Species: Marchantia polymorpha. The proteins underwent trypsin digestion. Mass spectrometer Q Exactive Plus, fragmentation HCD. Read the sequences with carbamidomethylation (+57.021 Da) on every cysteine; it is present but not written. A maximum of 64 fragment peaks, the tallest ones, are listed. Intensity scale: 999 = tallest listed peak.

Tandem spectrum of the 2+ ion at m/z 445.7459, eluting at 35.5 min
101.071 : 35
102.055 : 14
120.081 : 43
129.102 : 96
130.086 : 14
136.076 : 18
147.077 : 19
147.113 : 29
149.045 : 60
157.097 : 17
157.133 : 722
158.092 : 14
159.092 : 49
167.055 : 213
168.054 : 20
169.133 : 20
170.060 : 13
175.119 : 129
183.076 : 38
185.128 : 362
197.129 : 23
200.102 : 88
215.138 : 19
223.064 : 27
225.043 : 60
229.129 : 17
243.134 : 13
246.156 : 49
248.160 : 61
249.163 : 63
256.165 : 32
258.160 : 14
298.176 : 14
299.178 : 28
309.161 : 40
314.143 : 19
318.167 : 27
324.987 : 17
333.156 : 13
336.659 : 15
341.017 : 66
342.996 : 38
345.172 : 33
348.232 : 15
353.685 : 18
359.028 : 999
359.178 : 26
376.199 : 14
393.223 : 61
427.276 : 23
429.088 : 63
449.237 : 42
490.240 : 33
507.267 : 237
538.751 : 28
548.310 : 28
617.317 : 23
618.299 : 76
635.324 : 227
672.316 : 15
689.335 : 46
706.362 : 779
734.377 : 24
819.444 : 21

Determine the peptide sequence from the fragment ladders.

The 2+ precursor at m/z 445.7459 corresponds to a neutral mass of 889.477 Da.

y ladder as read from the C-terminus, with water plus a proton (19.018) as the base:
y1 175.119: +156.101 = R
y2 246.156: +71.037 = A
y3 393.223: +147.067 = F
y4 507.267: +114.044 = N
y5 635.324: +128.057 = Q
y6 706.362: +71.038 = A
y7 819.444: +113.082 = L/I
How far from the last y ion to MH+? 71.04 = A

The b ladder begins at 1.007 (a proton) and is read from the N-terminus:
b2 185.128: +184.121 = a gap that may be A + L/I (this step gives no order)
b3 256.165: +71.037 = A

ALAQNFAR matches; calculated mass 889.477 Da. Telling L from I takes more than these masses.

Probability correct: 99%
Peak identities: imm(Q) at 101.071 | imm(F) at 120.081 | a2 at 157.133 | y1-NH3 at 158.092 | y1 at 175.119 | b2 at 185.128 | AQ internal at 200.102 | y2-NH3 at 229.129 | y2 at 246.156 | b3 at 256.165 | AQN internal at 314.143 | y5²⁺ at 318.167 | NFA internal at 333.156 | y6-NH3²⁺ at 345.172 | y6²⁺ at 353.685 | y3-NH3 at 376.199 | y3 at 393.223 | y4-NH3 at 490.240 | y4 at 507.267 | y5-NH3 at 618.299 | y5 at 635.324 | y6-NH3 at 689.335 | y6 at 706.362 | y7 at 819.444